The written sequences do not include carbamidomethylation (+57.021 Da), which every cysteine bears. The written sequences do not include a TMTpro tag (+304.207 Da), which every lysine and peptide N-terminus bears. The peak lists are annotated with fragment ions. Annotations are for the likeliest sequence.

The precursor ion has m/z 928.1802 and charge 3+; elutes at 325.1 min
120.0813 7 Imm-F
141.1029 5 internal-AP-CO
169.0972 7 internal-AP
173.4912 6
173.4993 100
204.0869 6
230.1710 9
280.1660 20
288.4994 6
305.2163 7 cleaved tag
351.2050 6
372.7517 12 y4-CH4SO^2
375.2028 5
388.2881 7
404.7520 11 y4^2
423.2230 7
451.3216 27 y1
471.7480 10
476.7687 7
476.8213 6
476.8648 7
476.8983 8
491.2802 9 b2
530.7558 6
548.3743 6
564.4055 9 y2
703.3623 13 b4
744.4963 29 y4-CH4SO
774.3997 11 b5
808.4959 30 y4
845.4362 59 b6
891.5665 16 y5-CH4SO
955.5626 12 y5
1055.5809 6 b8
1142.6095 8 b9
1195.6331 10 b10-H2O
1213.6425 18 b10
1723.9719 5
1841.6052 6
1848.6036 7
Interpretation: GEPDAAPLSAPAFSLVFPM[+15.9949]LK
Confidence: very high
Could also be: n/a
Modifications: oxidation on M19; Calculated mass: 2781.5272 Da; Precursor error: -3.0 ppm; Explained intensity: 56%; Backbone bonds with an ion: 11 of 20; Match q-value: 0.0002; From protein: Stalled ribosome sensor GCN1 (Gcn1, E9PVA8); Residues: 966-986; Taxon: Mus musculus; Observed mass: 2781.519 Da; Order taken from the database: G1-E2, P3-D4, P7-L8, P11-V16, P18-M19

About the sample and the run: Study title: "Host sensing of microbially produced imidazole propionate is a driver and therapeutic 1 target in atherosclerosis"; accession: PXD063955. The origin of the sample is Mus musculus. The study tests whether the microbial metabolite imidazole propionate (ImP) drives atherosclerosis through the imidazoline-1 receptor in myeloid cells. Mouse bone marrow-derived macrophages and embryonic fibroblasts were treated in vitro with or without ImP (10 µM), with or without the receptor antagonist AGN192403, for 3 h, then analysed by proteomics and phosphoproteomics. Cells lysed in 2% SDS/TCEP buffer with protease and phosphatase inhibitors, boiled, clarified; protein digested and analysed by LC-MS/MS on an Orbitrap Fusion, likely isobaric-labelled multiplexes with peptide fractions. Digestion of the proteins employed trypsin. Instrument used: Orbitrap Fusion. Fragmentation used: HCD.